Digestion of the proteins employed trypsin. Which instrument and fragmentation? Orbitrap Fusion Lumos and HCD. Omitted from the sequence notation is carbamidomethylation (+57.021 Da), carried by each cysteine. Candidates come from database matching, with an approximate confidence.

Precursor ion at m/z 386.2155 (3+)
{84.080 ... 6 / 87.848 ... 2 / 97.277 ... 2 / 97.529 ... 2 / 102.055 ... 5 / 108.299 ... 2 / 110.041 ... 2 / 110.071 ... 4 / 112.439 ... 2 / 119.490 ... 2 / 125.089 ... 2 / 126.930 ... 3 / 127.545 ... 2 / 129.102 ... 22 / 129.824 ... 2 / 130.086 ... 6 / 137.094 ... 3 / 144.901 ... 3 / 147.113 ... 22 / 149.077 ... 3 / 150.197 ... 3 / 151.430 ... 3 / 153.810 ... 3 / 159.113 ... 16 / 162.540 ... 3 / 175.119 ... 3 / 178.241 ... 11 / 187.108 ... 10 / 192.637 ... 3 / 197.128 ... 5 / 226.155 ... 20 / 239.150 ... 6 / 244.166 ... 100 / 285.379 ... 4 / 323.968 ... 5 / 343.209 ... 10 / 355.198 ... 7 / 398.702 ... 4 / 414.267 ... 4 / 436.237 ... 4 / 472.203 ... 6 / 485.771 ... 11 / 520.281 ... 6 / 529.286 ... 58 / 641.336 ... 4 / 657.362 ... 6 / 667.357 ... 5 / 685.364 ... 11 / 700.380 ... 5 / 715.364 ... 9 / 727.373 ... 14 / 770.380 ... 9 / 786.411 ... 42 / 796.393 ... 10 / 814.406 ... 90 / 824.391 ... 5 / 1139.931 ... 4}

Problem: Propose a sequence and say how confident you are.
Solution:
#1 VSVRPSGTEPK	0.99

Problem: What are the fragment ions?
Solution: y1 +K at 147.113 | y2 +P at 244.166 | y7 at 715.364 | y8^2+ +R at 436.237 | y9^2+ +V at 485.771 | y10^2+ +S at 529.286 | b2 +VS at 187.108 | y1-H2O at 129.102 | y1-NH3 at 130.086 | y2-H2O at 226.155 | y3-H2O at 355.198 | y10-H2O^2+ at 520.281 | a2 at 159.113 | int(SVR) at 343.209 | int(PSGTE) at 472.203 | immonium K-NH3 at 84.080 | immonium E at 102.055

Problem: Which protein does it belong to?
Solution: Phosphoglucomutase (PIOMA14_II_0795, A0A0S3UPC1), residues 572 to 582; it is shared, with other genes numbering 9.

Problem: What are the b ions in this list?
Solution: b2.